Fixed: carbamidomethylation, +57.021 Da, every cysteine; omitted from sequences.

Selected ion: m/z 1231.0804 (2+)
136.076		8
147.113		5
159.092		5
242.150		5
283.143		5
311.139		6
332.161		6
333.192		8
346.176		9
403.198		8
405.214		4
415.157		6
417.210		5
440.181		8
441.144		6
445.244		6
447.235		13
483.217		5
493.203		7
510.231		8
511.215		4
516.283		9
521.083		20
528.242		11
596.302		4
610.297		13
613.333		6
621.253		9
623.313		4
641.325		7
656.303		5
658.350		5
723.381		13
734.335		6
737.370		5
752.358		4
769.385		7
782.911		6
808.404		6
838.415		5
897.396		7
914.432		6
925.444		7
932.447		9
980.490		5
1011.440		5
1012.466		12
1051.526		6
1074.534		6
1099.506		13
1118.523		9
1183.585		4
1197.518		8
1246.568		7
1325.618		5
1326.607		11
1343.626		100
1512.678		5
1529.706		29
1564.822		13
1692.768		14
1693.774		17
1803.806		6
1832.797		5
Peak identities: 147.11 (y1 +K) | 333.19 (y2 +W) | 447.24 (y3 +N) | 610.30 (y4 +Y) | 723.38 (y5 +L) | 838.42 (y6 +D) | 925.44 (y7 +S) | 1012.47 (y8 +S) | 1099.51 (y9 +S) | 1246.57 (y10 +F) | 1343.63 (y11 +P) | 1529.71 (y12 +W) | 1692.77 (y13 +Y) | 528.24 (b6) | 641.33 (b7 +L) | 769.39 (b8 +Q) | 932.45 (b9 +Y) | 1118.52 (b10 +W) | 1325.62 (y11-18) | 1326.61 (y11-17) | 1512.68 (y12-17) | 1803.81 (y14-17) | 510.23 (b6-18) | 511.22 (b6-17) | 623.31 (b7-18) | 752.36 (b8-17) | 914.43 (b9-18) | 613.33 (a7) | 242.15 (int. QL) | 332.16 (int. PFS) | 405.21 (int. LQY) | 621.25 (int. PFSSSD) | 136.08 (imm. Y) | 159.09 (imm. W) | 1693.77 (y13 isotope)
Rank 1: LGGN[Deamidated]GQLQYWPFSSSDLYNWK
Est. probability: 90%
PTMs: deamidation on N4; Molecular formula: C115H157N27O34; Matched intensity: 67%; Cleavages seen: 15 of 20; Order taken from the database: L1-Q6

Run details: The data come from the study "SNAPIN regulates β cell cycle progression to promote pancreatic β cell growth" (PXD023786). Material from Mus musculus was analysed. The study asks how SNAPIN promotes pancreatic beta cell growth. Flag-tagged SNAPIN or an empty vector was expressed in mouse Min6 beta cells and immunoprecipitated with Flag beads in triplicate, and the bound proteins were identified by LC-MS/MS to find SNAPIN-interacting proteins. Peptides were produced with trypsin as the protease. MS2 spectra: HCD, acquired on Orbitrap Fusion Lumos.